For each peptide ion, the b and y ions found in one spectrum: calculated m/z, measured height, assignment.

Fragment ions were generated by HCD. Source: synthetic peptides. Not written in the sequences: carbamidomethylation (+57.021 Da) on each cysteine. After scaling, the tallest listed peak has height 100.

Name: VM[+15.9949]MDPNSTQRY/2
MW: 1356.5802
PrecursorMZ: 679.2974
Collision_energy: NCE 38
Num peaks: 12
247.111 26 b2
338.182 3 y2
378.152 1 b3
433.212 3 y7(2+)
466.241 4 y3
493.179 2 b4
567.289 4 y4
654.321 7 y5
768.363 6 y6
865.416 100 y7
980.443 6 y8
1111.484 10 y9

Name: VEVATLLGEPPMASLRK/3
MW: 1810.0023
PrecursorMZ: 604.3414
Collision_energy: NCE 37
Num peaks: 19
147.113 4 y1
229.118 71 b2
328.187 10 b3
353.207 2 y6(2+)
401.734 24 y7(2+)
416.298 2 y3
450.260 72 y8(2+)
500.271 3 b5
503.330 6 y4
574.367 16 y5
599.834 2 y11(2+)
613.356 4 b6
705.408 14 y6
802.460 44 y7
899.513 100 y8
1028.556 6 y9
1085.577 36 y10
1198.661 12 y11
1311.745 2 y12

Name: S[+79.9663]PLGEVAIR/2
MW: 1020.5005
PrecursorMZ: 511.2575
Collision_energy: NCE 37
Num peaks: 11
175.119 17 y1
265.058 1 b2
288.203 2 y2
359.240 8 y3
378.142 4 b3
427.758 3 y8(2+)
458.309 20 y4
587.351 8 y5
644.373 100 y6
757.457 22 y7
854.509 3 y8

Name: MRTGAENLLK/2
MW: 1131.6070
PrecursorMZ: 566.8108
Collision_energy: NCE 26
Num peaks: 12
147.113 72 y1
260.197 26 y2
288.149 5 b2
380.674 15 b7(2+)
437.216 36 b8(2+)
487.324 8 y4
493.758 13 b9(2+)
517.255 5 b5
646.298 19 b6
760.341 45 b7
873.425 100 b8
986.509 91 b9

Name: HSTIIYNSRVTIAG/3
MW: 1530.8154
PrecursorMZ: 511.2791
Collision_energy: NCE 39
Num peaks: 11
147.076 70 y2
225.098 100 b2
326.146 14 b3
439.230 42 b4
536.780 14 b9(2+)
552.314 26 b5
586.315 9 b10(2+)
636.838 27 b11(2+)
693.380 11 b12(2+)
817.453 23 y8
980.516 6 y9

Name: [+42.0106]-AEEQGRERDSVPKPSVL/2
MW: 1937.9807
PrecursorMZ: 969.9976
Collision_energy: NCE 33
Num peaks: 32
231.170 10 y2
243.098 4 b2
318.202 4 y3
372.140 4 b3
415.255 68 y4
543.350 6 y5
557.250 17 b9(2+)
600.766 8 b10(2+)
640.403 46 y6
650.300 10 b11(2+)
691.891 3 y12(2+)
698.826 3 b12(2+)
713.321 9 b6
720.402 5 y13(2+)
739.471 6 y7
762.874 73 b13(2+)
784.431 38 y14(2+)
811.400 3 b14(2+)
826.503 26 y8
842.364 12 b7
848.952 33 y15(2+)
854.916 4 b15(2+)
904.450 25 b16(2+)
913.474 100 y16(2+)
941.530 4 y9
998.465 9 b8
1113.492 30 b9
1200.524 4 b10
1226.674 3 y11
1299.592 9 b11
1396.645 8 b12
1524.740 3 b13

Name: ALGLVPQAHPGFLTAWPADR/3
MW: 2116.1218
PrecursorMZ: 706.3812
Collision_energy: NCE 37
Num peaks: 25
175.119 22 y1
185.128 28 b2
229.622 1 y4(2+)
242.150 54 b3
290.146 2 y2
355.234 14 b4
454.302 1 b5
458.236 23 y4
615.817 5 y11(2+)
644.315 10 y5
684.346 5 y12(2+)
715.352 6 y6
719.865 2 y13(2+)
816.400 9 y7
832.421 33 y15(2+)
881.955 4 y16(2+)
914.499 3 b18(2+)
929.484 8 y8
967.008 3 y18(2+)
1076.552 4 y9
1133.574 11 y10
1230.627 100 y11
1367.686 8 y12
1438.723 4 y13
1663.834 4 y15

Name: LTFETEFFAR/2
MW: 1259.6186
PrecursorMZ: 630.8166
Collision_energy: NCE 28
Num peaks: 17
175.119 7 y1
215.139 51 b2
246.156 9 y2
362.207 3 b3
385.695 2 y6(2+)
393.224 14 y3
491.250 7 b4
523.751 18 y8(2+)
540.293 27 y4
574.275 8 y9(2+)
592.298 2 b5
669.336 28 y5
721.340 1 b6
770.383 89 y6
899.426 61 y7
1046.494 100 y8
1147.542 23 y9

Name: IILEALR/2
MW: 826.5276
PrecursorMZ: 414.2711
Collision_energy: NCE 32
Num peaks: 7
175.119 12 y1
227.175 13 b2
288.203 2 y2
359.240 17 y3
488.283 20 y4
601.367 100 y5
714.451 18 y6

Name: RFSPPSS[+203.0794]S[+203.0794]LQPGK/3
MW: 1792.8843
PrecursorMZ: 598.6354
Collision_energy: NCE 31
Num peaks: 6
147.113 6 y1
301.187 100 y3
304.177 1 b2
391.209 6 b3
429.246 2 y4
672.346 1 b6

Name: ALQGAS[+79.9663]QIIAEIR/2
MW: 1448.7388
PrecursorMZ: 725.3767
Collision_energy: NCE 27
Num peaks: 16
175.119 31 y1
185.128 38 b2
288.203 60 y2
313.187 36 b3
370.208 14 b4
417.246 41 y3
441.246 10 b5
488.283 100 y4
601.367 98 y5
633.316 90 y11(2+)
714.451 35 y6
842.509 21 y7
849.387 19 b8
1009.508 37 y8
1080.545 12 y9
1137.566 97 y10

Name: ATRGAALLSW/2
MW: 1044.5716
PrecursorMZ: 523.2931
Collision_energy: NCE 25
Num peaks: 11
205.097 52 y1
292.129 83 y2
321.190 2 b7(2+)
377.732 5 b8(2+)
405.213 5 y3
421.248 8 b9(2+)
457.252 2 b5
528.289 5 b6
641.373 30 b7
754.457 100 b8
841.489 72 b9